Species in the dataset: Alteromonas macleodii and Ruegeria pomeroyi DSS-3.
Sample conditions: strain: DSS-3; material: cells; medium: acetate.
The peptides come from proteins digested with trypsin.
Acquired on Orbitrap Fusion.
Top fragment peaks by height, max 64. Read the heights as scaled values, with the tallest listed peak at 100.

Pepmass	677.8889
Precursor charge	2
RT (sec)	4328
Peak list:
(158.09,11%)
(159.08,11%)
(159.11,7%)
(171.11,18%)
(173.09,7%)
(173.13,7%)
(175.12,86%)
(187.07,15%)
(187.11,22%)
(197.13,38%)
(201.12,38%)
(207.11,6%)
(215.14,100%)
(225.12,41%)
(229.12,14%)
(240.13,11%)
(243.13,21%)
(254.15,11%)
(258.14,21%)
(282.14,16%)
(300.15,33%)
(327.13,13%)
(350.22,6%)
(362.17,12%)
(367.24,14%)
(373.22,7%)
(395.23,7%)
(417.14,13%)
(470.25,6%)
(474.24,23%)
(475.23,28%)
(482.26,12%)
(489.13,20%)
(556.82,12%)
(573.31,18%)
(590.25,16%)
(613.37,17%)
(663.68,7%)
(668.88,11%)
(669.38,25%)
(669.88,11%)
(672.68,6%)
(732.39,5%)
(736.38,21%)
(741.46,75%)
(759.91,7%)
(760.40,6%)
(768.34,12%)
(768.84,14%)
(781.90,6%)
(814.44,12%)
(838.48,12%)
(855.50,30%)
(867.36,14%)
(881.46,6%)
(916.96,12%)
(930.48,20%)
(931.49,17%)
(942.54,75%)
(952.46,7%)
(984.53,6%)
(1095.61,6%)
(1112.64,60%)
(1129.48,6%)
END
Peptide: EIGLSNPIRVEK
Confidence in the match: almost certain
Mass error: +1.2 ppm
Cleavages seen: 6 of 11
Protein: Replication protein, putative (SPOA0303, Q5LKS6)
Residues: 112-123
Organism: Ruegeria pomeroyi
Observed mass: 1353.763 Da
Order taken from the database: P7-K12
Labelled peaks: 171.11 internal IG, 173.13 internal LS-CO, 201.12 internal LS, 215.14 a2, 225.12 b2-H2O, 229.12 internal VE, 243.13 b2, 258.14 y2-H2O, 282.14 b3-H2O, 300.15 b3, 395.23 b4-H2O, 482.26 b5-H2O, 556.82 y10^2, 613.37 y11^2, 668.88 parent-H2O^2, 741.46 y6, 838.48 y7-NH3, 855.50 y7, 942.54 y8, 1095.61 y10-NH3, 1112.64 y10